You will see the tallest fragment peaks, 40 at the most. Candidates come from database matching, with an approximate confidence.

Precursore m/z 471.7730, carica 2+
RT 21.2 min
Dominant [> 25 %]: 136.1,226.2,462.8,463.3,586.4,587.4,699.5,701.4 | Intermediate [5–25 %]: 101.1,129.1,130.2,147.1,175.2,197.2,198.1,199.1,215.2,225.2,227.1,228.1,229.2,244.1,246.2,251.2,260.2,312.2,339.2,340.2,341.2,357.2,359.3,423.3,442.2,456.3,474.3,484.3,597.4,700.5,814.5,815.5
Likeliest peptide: QDIINLAR, 99%
Mods: none
Formula: C40H71N13O13
Monoisotopic mass: 941.5294 Da
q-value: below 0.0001
Source protein: Pyridoxal-5'-phosphate-dependent protein beta subunit (Nmar_1517, A9A4V9)
Location: 202-209
Organism: Nitrosopumilus maritimus
Measured neutral mass: 941.531 Da
Order not fixed by the main ion series: I4-N5
Explained peaks: 101.1 is a1, 175.2 is y1, 226.2 is b2-H2O, 244.1 is b2, 246.2 is y2, 339.2 is b3-H2O, 357.2 is b3, 359.3 is y3, 442.2 is a4, 456.3 is y4-NH3, 462.8 is parent-H2O++, 586.4 is y5, 587.4 is y5 isotope, 699.5 is y6, 700.5 is y6 isotope, 814.5 is y7, 815.5 is y7 isotope

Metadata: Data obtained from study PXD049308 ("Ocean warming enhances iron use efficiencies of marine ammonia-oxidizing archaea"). The sample was prepared from Nitrosopumilus maritimus SCM1. The sample: strain: SCM1; material: whole cells; medium: trace metal clean medium with 1 mM ammonia. The enzyme used for digestion was trypsin. Run on Orbitrap Fusion. Fragment masses are of low resolution, good to about 0.5 m/z.